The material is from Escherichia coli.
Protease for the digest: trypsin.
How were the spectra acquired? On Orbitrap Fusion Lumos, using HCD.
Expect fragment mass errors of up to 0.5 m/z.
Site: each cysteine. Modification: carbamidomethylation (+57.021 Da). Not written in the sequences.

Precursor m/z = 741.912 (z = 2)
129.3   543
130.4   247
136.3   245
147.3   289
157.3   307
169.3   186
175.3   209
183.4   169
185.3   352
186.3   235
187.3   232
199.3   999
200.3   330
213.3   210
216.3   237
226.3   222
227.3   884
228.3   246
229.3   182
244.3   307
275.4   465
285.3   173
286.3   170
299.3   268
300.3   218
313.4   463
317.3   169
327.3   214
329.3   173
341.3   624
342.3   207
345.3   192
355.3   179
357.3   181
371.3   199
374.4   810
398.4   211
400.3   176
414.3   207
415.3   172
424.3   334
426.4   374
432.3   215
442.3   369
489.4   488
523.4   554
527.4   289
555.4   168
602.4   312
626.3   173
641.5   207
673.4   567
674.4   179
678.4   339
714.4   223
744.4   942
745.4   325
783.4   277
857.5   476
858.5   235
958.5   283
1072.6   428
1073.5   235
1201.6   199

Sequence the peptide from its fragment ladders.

Precursor record: m/z 741.912 | charge 2+ | neutral mass 1481.809 Da.

In the y series, reading runs from the C-terminus and begins at water plus a proton (19.018):
y1 147.3: +128.3 = K/Q
y 275.4: +128.1 = maybe K/Q, or A + G; order not shown
y 374.4: +99.0 = V
y 489.4: +115.0 = D
y 602.4: +113.0 = L/I
y 673.4: +71.0 = A
y 744.4: +71.0 = A
y 857.5: +113.1 = L/I
y 958.5: +101.0 = T
y 1072.6: +114.1 = N
y 1201.6: +129.0 = E
The whole peptide (MH+) lies 281.2 above the last y ion, matching a stretch that the mass alone does not identify

b series read N-terminus first; origin at a proton (1.007):
b2 185.3: +184.3 = maybe A + L/I, or P + S; order not shown
b 626.3: +441.0 = a stretch that the mass alone does not identify

Across the two ladders, b 185.3 to the complement of y 1201.6: 96.9 = P

The steps fix <184.3>PENTLAALDV<128.1>(K/Q), where a mass stands for residues that they leave open. L is written for L/I.

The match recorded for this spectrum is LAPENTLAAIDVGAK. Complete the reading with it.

Gap 184.3 -> LA (184.121)
Gap 128.1 -> GA (128.059)
The whole peptide comes to 1481.809 Da, against 1481.809 measured.

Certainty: 99%
Peak assignments:
744.4,y8
374.4,y4
673.4,y7
489.4,y5
857.5,y9
275.4,y3
1072.6,y11
185.3,b2
745.4,y8 M+1
602.4,y6
157.3,a2
147.3,y1
958.5,y10
1073.5,y11 M+1
858.5,y9 M+1
1201.6,y12
357.3,y4-NH3
674.4,y7 M+1
626.3,b6